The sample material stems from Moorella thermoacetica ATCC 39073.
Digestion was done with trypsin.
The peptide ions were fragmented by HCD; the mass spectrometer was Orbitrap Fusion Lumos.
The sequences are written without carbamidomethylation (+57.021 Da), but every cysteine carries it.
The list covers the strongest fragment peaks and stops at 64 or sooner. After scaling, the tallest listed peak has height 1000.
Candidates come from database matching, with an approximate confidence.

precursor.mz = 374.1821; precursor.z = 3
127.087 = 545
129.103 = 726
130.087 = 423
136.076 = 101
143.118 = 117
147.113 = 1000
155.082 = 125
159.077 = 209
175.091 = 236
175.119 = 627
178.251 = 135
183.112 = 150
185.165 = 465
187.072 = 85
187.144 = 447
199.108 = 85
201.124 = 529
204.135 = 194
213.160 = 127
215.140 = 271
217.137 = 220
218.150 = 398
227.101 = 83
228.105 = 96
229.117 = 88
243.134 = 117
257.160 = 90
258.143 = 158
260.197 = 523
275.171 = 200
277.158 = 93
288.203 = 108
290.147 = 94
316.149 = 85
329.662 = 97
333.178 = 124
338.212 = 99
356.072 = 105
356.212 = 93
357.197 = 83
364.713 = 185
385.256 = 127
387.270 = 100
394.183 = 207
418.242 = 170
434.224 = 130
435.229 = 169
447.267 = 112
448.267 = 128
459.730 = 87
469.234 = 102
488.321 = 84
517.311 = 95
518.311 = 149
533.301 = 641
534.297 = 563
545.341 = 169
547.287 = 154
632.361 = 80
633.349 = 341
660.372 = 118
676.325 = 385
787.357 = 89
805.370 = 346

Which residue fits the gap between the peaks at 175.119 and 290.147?
The match is aspartate (D): gap 115.028, residue mass 115.027.

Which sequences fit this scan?
1. AMLEEEKDR 0.99

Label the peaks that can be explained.
a_2 at 175.091; y_1 at 175.119; y_2 at 290.147; y_5-H2O++ at 329.662; y_6-H2O++ at 394.183; y_3 at 418.242; y_7++ at 459.730; y_4 at 547.287; y_5 at 676.325; y_6-H2O at 787.357; y_6 at 805.370

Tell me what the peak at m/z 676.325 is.
m/z 676.325 is due to y_5, that is, the last 5 residues (EEKDR), charge 1+.

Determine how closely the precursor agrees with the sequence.
The calculated m/z is 374.1816, so the error is +1.3 ppm.